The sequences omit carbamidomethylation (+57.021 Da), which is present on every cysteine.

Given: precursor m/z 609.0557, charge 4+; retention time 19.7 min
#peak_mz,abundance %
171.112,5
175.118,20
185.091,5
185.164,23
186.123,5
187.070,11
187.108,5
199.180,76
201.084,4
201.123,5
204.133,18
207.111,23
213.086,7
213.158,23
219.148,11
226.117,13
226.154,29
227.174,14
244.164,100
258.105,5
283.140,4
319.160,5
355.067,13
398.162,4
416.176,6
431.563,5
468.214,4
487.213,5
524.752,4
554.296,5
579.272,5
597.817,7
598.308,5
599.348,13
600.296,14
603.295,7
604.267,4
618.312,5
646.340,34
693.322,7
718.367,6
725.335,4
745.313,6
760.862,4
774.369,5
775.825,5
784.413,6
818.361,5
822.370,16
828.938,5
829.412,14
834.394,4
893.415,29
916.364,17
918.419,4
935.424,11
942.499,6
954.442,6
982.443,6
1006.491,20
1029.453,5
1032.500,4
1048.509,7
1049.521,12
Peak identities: 199.180 = a2+, 226.154 = y2-H2O+, 227.174 = b2+, 244.164 = y2+, 258.105 = int DAA, 416.176 = int GDKD, 554.296 = y9++, 597.817 = y10++, 599.348 = y5+, 646.340 = y11++, 760.862 = y13++, 784.413 = b8+
Leading candidate: LLGDKDAAENDPSKDQHNQIPK, good
Mods: none
Monoisotopic mass: 2432.1932 Da
Protein's organism: Phaeodactylum tricornutum
Precursor neutral mass: 2432.194 Da
Order taken from the database: G3-A8, N10-D11, K14-H17, N18-I20, P21-K22

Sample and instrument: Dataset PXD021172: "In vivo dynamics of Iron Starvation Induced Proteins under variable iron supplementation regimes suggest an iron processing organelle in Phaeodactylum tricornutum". The material is from Phaeodactylum tricornutum. Experimental condition: material: cells. Cleavage enzyme: trypsin. The peptides were measured on Q Exactive Plus.